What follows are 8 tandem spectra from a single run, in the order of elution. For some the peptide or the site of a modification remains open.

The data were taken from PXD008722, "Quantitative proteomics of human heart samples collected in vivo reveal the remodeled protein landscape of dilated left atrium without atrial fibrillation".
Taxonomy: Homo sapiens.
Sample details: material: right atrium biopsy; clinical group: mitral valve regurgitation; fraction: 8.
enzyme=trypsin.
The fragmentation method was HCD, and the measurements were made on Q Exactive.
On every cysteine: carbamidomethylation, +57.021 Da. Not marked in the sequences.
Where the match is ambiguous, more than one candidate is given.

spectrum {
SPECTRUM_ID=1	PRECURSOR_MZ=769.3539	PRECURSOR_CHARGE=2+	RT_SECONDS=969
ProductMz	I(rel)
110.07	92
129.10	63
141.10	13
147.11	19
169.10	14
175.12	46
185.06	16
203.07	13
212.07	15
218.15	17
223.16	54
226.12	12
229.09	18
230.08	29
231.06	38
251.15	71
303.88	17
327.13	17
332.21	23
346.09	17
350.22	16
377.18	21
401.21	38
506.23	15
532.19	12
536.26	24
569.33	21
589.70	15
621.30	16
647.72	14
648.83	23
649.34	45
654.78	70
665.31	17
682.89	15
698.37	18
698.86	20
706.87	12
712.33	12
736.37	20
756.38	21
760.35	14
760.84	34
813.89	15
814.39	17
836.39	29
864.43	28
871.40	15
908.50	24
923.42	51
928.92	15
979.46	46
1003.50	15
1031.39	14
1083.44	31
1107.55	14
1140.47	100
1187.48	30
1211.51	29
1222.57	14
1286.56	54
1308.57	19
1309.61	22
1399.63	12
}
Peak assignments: 175.12 y1 +R; 536.26 y4 +GNW(kyn); 649.34 y5 +L; 736.37 y6 +S; 864.43 y7 +Q; 979.46 y8 +D; 1107.55 y9 +K; 1222.57 y10 +D; 1309.61 y11 +S; 712.33 y12^2+ +N; 229.09 b2 +NN; 212.07 b2-NH3; 760.35 p-H2O^2+; 760.84 p-NH3^2+
Match: NNSDKDQSLGNW(kyn)R, fairly confident, 85%
Formula: C61H96N22O25 | Theoretical neutral mass: 1536.6917 Da | Share of listed intensity explained: 21% | Protein match: Lamin-B2 (LMNB2, Q03252)

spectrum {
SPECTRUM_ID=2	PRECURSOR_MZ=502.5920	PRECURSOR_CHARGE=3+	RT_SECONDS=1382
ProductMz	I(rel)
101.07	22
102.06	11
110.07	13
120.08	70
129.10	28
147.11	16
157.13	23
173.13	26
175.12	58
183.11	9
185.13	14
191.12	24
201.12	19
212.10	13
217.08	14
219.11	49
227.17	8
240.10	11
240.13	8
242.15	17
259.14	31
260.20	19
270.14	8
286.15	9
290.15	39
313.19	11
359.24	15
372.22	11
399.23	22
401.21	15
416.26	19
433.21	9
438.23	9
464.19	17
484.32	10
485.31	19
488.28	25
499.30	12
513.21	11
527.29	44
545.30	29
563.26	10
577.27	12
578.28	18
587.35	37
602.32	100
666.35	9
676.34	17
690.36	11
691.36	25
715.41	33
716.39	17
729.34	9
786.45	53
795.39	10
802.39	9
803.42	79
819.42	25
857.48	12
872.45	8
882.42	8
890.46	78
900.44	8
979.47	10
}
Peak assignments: 147.11 y1 +K; 438.23 y3 +TW(kyn); 666.35 y5 +EV; 795.39 y6 +E; 882.42 y7 +S; 979.47 y8 +P; 286.15 b2 +RE; 399.23 b3 +L; 527.29 b4 +Q; 129.10 y1-H2O; 191.12 b3-H2O^2+; 499.30 a4; 101.07 Q immonium; 102.06 E immonium
Match: RELQPSEEVTW(kyn)K, tentative, 40%

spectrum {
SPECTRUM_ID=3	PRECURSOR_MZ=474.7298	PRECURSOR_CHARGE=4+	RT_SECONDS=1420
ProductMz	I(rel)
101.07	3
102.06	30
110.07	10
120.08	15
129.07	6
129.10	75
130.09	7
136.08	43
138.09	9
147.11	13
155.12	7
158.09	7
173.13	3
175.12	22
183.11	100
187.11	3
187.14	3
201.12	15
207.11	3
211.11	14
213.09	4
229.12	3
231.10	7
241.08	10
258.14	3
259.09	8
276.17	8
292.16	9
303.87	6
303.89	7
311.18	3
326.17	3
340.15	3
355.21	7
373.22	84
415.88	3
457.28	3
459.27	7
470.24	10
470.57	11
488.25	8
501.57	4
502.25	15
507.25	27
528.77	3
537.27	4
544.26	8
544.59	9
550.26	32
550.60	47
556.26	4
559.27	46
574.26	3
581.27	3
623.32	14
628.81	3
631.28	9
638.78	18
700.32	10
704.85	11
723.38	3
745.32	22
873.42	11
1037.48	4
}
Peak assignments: 175.12 y1 +R; 276.17 y2 +T; 373.22 y3 +P; 187.11 y3^2+; 488.25 y4 +D; 700.32 y6 +PD; 502.25 y8^2+ +FR; 559.27 y9^2+ +N; 623.32 y10^2+ +K; 415.88 y10^3+; 704.85 y11^2+ +Y; 470.24 y11^3+; 556.26 y13^3+ +EE; 229.12 b2 +EV; 574.26 b14^3+; 158.09 y1-NH3; 355.21 y3-H2O; 550.26 y9-H2O^2+; 211.11 b2-H2O; 340.15 b3-H2O; 102.06 a1; 201.12 a2; 213.09 PD internal; 231.10 EE-CO internal; 241.08 EE-H2O internal; 259.09 EE internal; 292.16 YK internal; 120.08 F immonium; 136.08 Y immonium; 470.57 y11^3+ M+1
Match: EVEEYKNFRPDDPTR as its M+1 isotope, confident, 99%
Formula: C82H123N23O29 | Theoretical neutral mass: 1893.8857 Da | Share of listed intensity explained: 51% | Protein match: Dynamin-2 (DNM2, P50570)

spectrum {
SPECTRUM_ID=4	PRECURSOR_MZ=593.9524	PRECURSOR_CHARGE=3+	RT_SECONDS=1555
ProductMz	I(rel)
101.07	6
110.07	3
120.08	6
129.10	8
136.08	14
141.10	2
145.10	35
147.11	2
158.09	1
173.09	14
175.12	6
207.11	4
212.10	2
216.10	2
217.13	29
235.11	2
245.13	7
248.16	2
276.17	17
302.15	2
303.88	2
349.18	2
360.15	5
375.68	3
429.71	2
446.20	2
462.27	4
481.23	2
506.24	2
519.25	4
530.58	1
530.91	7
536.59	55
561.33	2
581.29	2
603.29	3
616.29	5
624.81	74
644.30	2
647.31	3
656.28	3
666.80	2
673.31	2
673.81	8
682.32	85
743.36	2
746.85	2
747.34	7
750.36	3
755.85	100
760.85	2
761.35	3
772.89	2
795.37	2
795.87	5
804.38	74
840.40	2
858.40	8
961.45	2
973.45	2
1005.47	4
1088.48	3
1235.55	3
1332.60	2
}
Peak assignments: 175.12 y1 +R; 276.17 y2 +T; 519.25 y4 +NQ(deam); 647.31 y5 +Q; 761.35 y6 +N; 858.40 y7 +P; 429.71 y7^2+; 1005.47 y8 +F; 581.29 y9^2+ +R; 624.81 y10^2+ +S; 682.32 y11^2+ +D; 755.85 y12^2+ +F; 804.38 y13^2+ +P; 536.59 y13^3+; 173.09 b2 +TA; 158.09 y1-NH3; 840.40 y7-H2O; 616.29 y10-NH3^2+; 673.31 y11-H2O^2+; 673.81 y11-NH3^2+; 746.85 y12-H2O^2+; 747.34 y12-NH3^2+; 795.37 y13-H2O^2+; 795.87 y13-NH3^2+; 145.10 a2; 212.10 PN internal; 217.13 PF-CO internal; 245.13 PF internal; 360.15 PFD internal; 506.24 FDSR internal; 603.29 PFDSR internal; 750.36 PFDSRF internal; 101.07 Q immonium; 120.08 F immonium
Match: TAPFDSRFPNQNQ(deam)TR, leaning, 65% / TAPFDSRFPNQN(deam)QTR, doubtful, 30%
The site of the modification is ambiguous.
Protein match: Cytochrome c oxidase subunit 6B1 (COX6B1, P14854)

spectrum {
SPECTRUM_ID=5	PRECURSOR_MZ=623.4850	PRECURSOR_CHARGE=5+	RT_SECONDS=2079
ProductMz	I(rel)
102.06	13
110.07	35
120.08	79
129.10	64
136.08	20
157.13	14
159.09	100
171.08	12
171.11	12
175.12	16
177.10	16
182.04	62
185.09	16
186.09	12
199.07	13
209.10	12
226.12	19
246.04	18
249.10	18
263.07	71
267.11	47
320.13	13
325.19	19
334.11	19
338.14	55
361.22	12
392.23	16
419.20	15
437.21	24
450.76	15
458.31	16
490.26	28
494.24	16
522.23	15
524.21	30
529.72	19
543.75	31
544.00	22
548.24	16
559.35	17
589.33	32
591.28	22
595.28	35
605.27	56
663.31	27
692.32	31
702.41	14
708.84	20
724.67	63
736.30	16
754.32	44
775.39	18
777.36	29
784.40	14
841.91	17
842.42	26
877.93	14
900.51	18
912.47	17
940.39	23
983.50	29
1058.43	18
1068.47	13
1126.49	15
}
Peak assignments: 175.12 y1 +R; 458.31 y4 +GIL; 559.35 y5 +T; 392.23 y7^2+ +SH; 708.84 y14^2+; 777.36 y15^2+ +H; 663.31 y19^3+; 692.32 y20^3+ +S; 724.67 y21^3+ +P; 754.32 b7; 940.39 b8 +W; 736.30 b7-H2O; 320.13 EAH-H2O internal; 338.14 EAH internal; 102.06 E immonium; 110.07 H immonium; 120.08 F immonium; 136.08 Y immonium; 159.09 W immonium
Match: KYCSGTGWPSFSEAHGTSGSDESHTGILR as its M+2 isotope, fairly confident, 90%
Formula: C132H195N39O47S | Theoretical neutral mass: 3110.3788 Da | Share of listed intensity explained: 38% | Protein match: Methionine-R-sulfoxide reductase B2, mitochondrial (MSRB2, Q9Y3D2)

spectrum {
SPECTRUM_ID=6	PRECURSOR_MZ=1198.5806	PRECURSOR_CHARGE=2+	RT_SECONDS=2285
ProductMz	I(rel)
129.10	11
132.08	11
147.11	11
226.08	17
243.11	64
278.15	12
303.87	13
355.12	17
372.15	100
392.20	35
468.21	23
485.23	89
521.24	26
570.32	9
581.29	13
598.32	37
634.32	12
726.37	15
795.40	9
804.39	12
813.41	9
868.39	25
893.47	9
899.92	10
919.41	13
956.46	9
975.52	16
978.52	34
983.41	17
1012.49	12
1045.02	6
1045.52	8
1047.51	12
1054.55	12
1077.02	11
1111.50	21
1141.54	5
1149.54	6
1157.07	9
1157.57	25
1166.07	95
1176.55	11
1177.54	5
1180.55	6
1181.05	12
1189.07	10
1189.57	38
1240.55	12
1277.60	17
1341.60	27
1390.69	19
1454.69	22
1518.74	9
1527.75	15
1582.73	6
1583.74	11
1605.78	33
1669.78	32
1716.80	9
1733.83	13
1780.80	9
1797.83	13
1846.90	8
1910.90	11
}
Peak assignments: 147.11 y1 +K; 278.15 y2 +M; 392.20 y3 +N; 521.24 y4 +E; 634.32 y5 +I; 868.39 y7 +SM(ox); 983.41 y8 +D; 1111.50 y9 +K; 1240.55 y10 +E; 1341.60 y11 +T; 1454.69 y12 +L; 1582.73 y13 +Q; 1669.78 y14 +S; 1797.83 y15 +Q; 1910.90 y16 +L; 1012.49 y17^2+ +L; 1077.02 y18^2+ +E; 243.11 b2 +NQ; 372.15 b3 +E; 485.23 b4 +L; 598.32 b5 +L; 726.37 b6 +Q; 813.41 b7 +S; 1054.55 b9 +QL; 1527.75 b13; 129.10 y1-H2O; 804.39 y7-CH4SO; 919.41 y8-CH4SO; 1047.51 y9-CH4SO; 1176.55 y10-CH4SO; 1277.60 y11-CH4SO; 1518.74 y13-CH4SO; 1605.78 y14-CH4SO; 1733.83 y15-CH4SO; 1780.80 y15-NH3; 1045.02 y18-CH4SO^2+; 226.08 b2-NH3; 355.12 b3-NH3; 468.21 b4-NH3; 581.29 b5-NH3; 795.40 b7-H2O; 570.32 a5; 1166.07 p-CH4SO^2+; 1189.07 p-H2O^2+; 1189.57 p-NH3^2+; 1045.52 y18-CH4SO^2+ M+1; 1583.74 y13 M+1
Match: NQELLQSQLTEKDSM(ox)IENMK as its M+1 isotope, confident, 99%
Formula: C98H167N27O38S2 | Theoretical neutral mass: 2394.1407 Da | Share of listed intensity explained: 83% | Protein match: General vesicular transport factor p115 (USO1, O60763)

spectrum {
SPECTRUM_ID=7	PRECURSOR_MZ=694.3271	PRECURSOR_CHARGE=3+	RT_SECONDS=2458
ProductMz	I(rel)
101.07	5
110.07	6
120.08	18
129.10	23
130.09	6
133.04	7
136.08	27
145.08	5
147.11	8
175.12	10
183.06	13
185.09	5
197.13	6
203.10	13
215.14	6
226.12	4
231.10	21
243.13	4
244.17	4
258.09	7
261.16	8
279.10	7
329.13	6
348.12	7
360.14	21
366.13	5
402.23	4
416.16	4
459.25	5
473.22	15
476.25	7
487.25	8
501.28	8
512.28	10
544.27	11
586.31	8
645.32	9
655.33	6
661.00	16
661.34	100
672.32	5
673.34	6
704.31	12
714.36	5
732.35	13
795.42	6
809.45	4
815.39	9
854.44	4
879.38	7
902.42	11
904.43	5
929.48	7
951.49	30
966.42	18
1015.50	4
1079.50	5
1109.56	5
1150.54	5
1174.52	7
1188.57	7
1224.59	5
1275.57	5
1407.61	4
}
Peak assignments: 147.11 y1 +K; 261.16 y2 +N; 487.25 y4 +PE; 544.27 y5 +G; 645.32 y6 +T; 732.35 y7 +S; 879.38 y8 +M(ox); 966.42 y9 +S; 1079.50 y10 +L; 1150.54 y11 +A; 1407.61 y13 +PC; 704.31 y13^2+; 231.10 b2 +TE; 360.14 b3 +E; 473.22 b4 +L; 586.31 b5 +I; 673.34 b6 +S; 129.10 y1-H2O; 130.09 y1-NH3; 815.39 y8-CH4SO; 902.42 y9-CH4SO; 1015.50 y10-CH4SO; 672.32 y13-CH4SO^2+; 655.33 b6-H2O; 203.10 a2; 329.13 PCA internal; 416.16 SPCA internal; 133.04 C(cam) immonium
Match: TEELISPCALSM(ox)STGPENK as its M+1 isotope, confident, 99%
Formula: C85H142N22O34S2 | Theoretical neutral mass: 2078.9500 Da | Share of listed intensity explained: 42% | Protein match: Muscular LMNA-interacting protein (MLIP, Q5VWP3)

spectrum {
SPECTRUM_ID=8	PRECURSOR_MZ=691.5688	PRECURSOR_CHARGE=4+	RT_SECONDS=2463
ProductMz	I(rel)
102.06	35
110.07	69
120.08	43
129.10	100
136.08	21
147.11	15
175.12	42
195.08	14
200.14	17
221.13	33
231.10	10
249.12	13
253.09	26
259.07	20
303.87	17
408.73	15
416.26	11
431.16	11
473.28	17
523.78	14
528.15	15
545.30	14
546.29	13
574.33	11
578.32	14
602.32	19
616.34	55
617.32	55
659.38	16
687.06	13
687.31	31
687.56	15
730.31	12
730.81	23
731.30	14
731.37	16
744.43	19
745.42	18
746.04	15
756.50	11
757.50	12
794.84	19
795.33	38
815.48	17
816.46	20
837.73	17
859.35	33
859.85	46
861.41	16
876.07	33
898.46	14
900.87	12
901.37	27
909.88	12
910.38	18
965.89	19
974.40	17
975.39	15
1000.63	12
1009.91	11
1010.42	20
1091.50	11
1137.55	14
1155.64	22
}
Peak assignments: 175.12 y1 +R; 546.29 y4 +ELQ(deam); 617.32 y5 +A; 745.42 y6 +K; 816.46 y7 +A; 408.73 y7^2+; 523.78 y9^2+ +TE; 746.04 y18^3+; 837.73 y20^3+ +CD; 876.07 y21^3+ +D; 253.09 b2 +HD; 528.15 b4 +CD; 730.31 b11^2+; 794.84 b12^2+ +E; 859.35 b13^2+ +E; 909.88 b14^2+ +T; 974.40 b15^2+ +E; 1009.91 b16^2+ +A; 900.87 b14-H2O^2+; 901.37 b14-NH3^2+; 965.89 b15-NH3^2+; 687.06 p-H2O^4+; 687.31 p-NH3^4+; 200.14 AK internal; 231.10 ET internal; 102.06 E immonium; 110.07 H immonium; 136.08 Y immonium; 687.56 p-NH3^4+ M+1; 859.85 b13^2+ M+1; 910.38 b14^2+ M+1; 1010.42 b16^2+ M+1
Match: HDCDLLREQYEEETEAKAELQ(deam)R, tentative, 50%